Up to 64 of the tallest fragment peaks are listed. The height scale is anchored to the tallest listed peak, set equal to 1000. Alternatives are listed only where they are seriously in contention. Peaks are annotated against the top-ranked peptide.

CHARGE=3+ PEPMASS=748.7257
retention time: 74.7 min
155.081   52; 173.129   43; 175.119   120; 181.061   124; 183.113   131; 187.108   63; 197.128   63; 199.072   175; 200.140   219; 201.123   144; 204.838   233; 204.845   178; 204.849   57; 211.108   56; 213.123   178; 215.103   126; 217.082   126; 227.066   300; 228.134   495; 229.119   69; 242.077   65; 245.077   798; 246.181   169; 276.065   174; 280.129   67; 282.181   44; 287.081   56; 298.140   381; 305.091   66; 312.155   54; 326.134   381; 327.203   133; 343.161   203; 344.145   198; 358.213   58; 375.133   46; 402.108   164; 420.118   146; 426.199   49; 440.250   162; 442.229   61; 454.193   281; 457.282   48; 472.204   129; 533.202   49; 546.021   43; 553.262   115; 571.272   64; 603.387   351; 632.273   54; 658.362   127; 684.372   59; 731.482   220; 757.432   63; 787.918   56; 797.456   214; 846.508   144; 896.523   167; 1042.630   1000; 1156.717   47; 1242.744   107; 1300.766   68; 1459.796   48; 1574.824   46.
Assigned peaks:
ion	m/z
y2	246.181
y5	603.387
y6	731.482
y7	846.508
y9	1042.630
y11	1242.744
y13	1459.796
y14	1574.824
y14^2+	787.918
b2	245.077
b3	344.145
b4	472.204
b5	571.272
b2-H2O	227.066
b3-H2O	326.134
b4-H2O	454.193
b5-H2O	553.262
a2	217.082
internal SL-CO	173.129
internal SL-H2O	183.113
internal DV-CO	187.108
internal PV	197.128
internal VQ-CO	200.140
internal SL	201.123
internal DV	215.103
internal VQ	228.134
internal DC[+57.0215]	276.065
internal C[+57.0215]GS-H2O	287.081
internal C[+57.0215]GS	305.091
internal PVD	312.155
internal VQV	327.203
internal DVQ	343.161
internal PFL	358.213
internal VDC[+57.0215]	375.133
internal DC[+57.0215]GS	420.118
internal PVDK	440.250
internal DVQV	442.229
internal PFLV	457.282
internal PVDKPF	684.372
Suggested sequence: EDVQVVDC[+57.0215]GSLPVDKPFLVK
Estimated confidence: confident
PTMs: carbamidomethylation on C8; Calculated mass: 2243.1508 Da; Mass error: +2.0 ppm; Intensity explained: 71%; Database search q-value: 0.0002; Measured neutral mass: 2243.155 Da; Stretches of unproven order: E1-D2, C8-G9, S10-L11, P12-V13, P16-L18, V19-K20

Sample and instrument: The protease here was trypsin. Acquired on Q Exactive.